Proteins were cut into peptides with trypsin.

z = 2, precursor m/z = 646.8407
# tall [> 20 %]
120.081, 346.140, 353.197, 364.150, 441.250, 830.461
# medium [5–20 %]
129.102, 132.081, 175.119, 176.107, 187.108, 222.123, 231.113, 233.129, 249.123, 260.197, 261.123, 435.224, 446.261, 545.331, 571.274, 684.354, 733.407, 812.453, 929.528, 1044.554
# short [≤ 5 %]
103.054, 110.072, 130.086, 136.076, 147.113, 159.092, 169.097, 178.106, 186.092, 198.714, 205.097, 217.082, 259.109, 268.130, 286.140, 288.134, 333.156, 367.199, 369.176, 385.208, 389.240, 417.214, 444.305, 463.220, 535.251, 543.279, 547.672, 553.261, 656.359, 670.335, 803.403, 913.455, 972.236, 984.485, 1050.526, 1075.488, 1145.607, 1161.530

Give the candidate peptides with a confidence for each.
FTDVPSTVGELK - very high

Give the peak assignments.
{"147.11": "y1", "260.20": "y2", "389.24": "y3", "446.26": "y4", "545.33": "y5", "733.41": "y7", "830.46": "y8", "929.53": "y9", "1044.55": "y10", "1145.61": "y11", "249.12": "b2", "364.15": "b3", "463.22": "b4", "129.10": "y1-H2O", "130.09": "y1-NH3", "812.45": "y8-H2O", "231.11": "b2-H2O", "346.14": "b3-H2O", "435.22": "a4", "217.08": "internal TD", "268.13": "internal PST-H2O", "286.14": "internal PST", "385.21": "internal VPST", "571.27": "internal PSTVGE", "120.08": "immonium F"}

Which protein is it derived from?
Calcium-transporting ATPase (A0A5K4EN06), residues 1049 to 1060; number of other genes with the same peptide: 2.

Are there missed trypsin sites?
None.

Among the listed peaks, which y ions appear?
y1, y2, y3, y4, y5, y7, y8, y9, y10 and y11.